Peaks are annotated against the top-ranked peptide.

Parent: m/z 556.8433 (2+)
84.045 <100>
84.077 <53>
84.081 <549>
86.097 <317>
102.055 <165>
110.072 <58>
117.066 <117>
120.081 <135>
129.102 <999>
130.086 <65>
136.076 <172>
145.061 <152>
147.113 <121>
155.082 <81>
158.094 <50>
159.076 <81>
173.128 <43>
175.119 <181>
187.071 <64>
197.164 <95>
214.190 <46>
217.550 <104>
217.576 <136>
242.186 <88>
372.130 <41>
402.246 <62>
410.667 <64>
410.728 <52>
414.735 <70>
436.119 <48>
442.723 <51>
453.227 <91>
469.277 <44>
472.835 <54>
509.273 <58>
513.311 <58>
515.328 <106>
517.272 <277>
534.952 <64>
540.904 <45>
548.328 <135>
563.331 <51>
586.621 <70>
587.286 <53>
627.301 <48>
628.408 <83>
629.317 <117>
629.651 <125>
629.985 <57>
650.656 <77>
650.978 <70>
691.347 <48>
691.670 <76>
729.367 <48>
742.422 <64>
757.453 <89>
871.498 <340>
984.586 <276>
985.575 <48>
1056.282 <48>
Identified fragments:
y1 +R	175.119
y3 +QV	402.246
y4 +L	515.328
y5 +I	628.408
y6 +E	757.453
y7 +N	871.498
y8 +L	984.586
b2 +KL	242.186
y1-NH3	158.094
a2	214.190
parent-NH3++	548.328
imm. E-H2O	84.045
imm. K-NH3	84.081
imm. L/I	86.097
imm. E	102.055
Ranking: {"KLNEILQVR": "99%"}
Modified residues: none; Elemental formula: C49H89N15O14; Monoisotopic mass: 1111.6713 Da; Mass error: +0.6 ppm; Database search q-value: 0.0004; Stretches of unproven order: Q7-V8

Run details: Material from Mus musculus was analysed. Sample conditions: strain: NRAS-mutated mouse melanoma cells; material: cultured melanoma cells; medium: HAM F-12 with 10% fetal bovine serum; extract: anti-ARAF immunoprecipitation, on-bead tryptic digest. The proteins had been digested by trypsin. Run on Q Exactive HF-X, fragmented with HCD.